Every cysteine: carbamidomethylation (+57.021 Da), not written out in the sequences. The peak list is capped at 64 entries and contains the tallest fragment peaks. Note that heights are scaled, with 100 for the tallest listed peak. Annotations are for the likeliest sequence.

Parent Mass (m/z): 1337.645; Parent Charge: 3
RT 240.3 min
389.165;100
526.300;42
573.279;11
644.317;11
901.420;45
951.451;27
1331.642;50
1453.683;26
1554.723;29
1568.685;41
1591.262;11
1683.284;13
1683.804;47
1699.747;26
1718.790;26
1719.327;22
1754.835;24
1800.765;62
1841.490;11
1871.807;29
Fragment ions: 526.30 [y_4], 951.45 [y_7], 1453.68 [y_11], 1568.69 [y_12], 1699.75 [y_13], 1800.77 [y_14], 1871.81 [y_15], 389.17 [b_3], 573.28 [b_5], 644.32 [b_6], 1331.64 [parent-H2O(3+)]
Proposed peptides: {"MAWLAAGAVP[+15.9949]GKVEKVDASELATMDEMELFYDHLEK": "35%", "MAWLAAGAVPGKVEKVDASELATM[+15.9949]DEMELFYDHLEK": "30%", "MAWLAAGAVPGKVEKVDASELATMDEM[+15.9949]ELFYDHLEK": "25%"}
The peaks do not settle the modification site.
Organism: Pseudomonas putida; Precursor neutral mass: 4009.913 Da

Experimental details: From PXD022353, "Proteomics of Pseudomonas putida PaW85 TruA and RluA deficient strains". The origin of the sample is Pseudomonas putida KT2440. The sample: strain: PaW85 (KT2440 isogenic); material: whole cells; genotype: wild type; medium: M9 glucose + casamino acids; time: mid-log phase. The protein sample was treated with trypsin for digestion. Instrument used: LTQ Orbitrap XL.